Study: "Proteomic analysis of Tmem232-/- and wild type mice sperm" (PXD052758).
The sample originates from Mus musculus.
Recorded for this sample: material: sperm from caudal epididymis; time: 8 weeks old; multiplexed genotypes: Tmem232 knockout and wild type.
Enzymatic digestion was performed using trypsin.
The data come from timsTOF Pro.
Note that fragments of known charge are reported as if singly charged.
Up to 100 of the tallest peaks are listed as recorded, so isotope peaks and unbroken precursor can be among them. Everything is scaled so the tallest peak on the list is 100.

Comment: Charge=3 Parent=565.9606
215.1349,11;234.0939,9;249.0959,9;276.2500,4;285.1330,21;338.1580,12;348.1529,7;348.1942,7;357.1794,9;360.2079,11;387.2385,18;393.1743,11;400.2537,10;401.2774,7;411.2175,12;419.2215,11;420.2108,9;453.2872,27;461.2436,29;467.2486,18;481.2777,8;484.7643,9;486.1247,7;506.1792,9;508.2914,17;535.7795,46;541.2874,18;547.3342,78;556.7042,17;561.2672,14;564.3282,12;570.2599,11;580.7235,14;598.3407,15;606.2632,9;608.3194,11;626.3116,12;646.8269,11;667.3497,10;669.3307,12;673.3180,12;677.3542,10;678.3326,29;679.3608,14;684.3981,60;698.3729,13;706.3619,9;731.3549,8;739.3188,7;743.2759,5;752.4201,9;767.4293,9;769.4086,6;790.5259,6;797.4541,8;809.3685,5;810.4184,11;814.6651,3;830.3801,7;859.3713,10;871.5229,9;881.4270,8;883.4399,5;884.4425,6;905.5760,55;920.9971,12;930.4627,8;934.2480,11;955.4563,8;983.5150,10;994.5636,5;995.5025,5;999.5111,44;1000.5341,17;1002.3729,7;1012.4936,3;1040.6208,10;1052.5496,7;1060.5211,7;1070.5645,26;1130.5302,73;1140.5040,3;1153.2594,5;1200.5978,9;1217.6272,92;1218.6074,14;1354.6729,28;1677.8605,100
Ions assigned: {"547.3342": "y4", "684.3981": "y5 +H", "999.5111": "y7 +WE", "1070.5645": "y8 +A", "535.7795": "y8^2", "1217.6272": "y9 +F", "1354.6729": "y10 +H", "883.4399": "b7", "1012.4936": "b8 +E", "1052.5496": "y8-18", "1200.5978": "y9-17", "669.3307": "y10-17^2", "461.2436": "b4-18", "608.3194": "b5-18", "679.3608": "b6-18", "215.1349": "a2"}
Interpretation: ELVHFAWEHFKPR [0.99]
Modifications: none
Chemical formula: C82H114N22O18
Theoretical neutral mass: 1694.8681 Da
Mass error: -4.8 ppm
Bonds covered: 7 of 12
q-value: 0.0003
Protein: Opioid growth factor receptor (Ogfr, Q99PG2)
Species: Mus musculus
Measured neutral mass: 1694.860 Da
Residues whose order the peaks leave open: E1-V3, F10-R13